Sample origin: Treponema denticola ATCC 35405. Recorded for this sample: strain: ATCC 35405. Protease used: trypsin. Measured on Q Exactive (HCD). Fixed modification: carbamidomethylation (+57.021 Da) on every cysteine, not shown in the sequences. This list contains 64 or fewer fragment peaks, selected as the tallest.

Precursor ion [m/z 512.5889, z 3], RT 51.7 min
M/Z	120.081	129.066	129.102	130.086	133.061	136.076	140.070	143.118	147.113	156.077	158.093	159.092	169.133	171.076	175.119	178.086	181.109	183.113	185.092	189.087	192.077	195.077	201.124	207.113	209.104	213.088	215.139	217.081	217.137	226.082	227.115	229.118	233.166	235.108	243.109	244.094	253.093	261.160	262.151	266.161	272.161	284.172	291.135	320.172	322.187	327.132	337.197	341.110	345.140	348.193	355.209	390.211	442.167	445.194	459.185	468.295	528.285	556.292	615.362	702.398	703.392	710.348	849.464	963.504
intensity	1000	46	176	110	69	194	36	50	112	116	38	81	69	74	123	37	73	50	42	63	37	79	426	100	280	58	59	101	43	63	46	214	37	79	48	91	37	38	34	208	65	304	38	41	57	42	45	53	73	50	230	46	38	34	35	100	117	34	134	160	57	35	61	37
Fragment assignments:
* 147.11 = y1+ +K
* 284.17 = y2+ +H
* 355.21 = y3+ +A
* 468.30 = y4+ +I
* 615.36 = y5+ +F
* 702.40 = y6+ +S
* 849.46 = y7+ +F
* 963.50 = y8+ +N
* 229.12 = b2+ +VE
* 445.19 = b4+ +TD
* 129.10 = y1-H2O+
* 130.09 = y1-NH3+
* 266.16 = y2-H2O+
* 337.20 = y3-H2O+
* 201.12 = a2+
* 181.11 = int AH-CO
* 189.09 = int TD-CO
* 207.11 = int FS-CO
* 209.10 = int AH
* 217.08 = int TD
* 233.17 = int FI-CO
* 235.11 = int FS
* 243.11 = int QN
* 244.09 = int DQ
* 261.16 = int FI
* 322.19 = int IAH
* 327.13 = int TDQ-H2O
* 345.14 = int TDQ
* 348.19 = int SFI
* 459.19 = int TDQN
* 120.08 = immonium F
Peptide call: VETDQNFSFIAHK (secure)
Explained intensity: 69%
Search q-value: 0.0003
Species: Treponema denticola
Precursor neutral mass: 1534.745 Da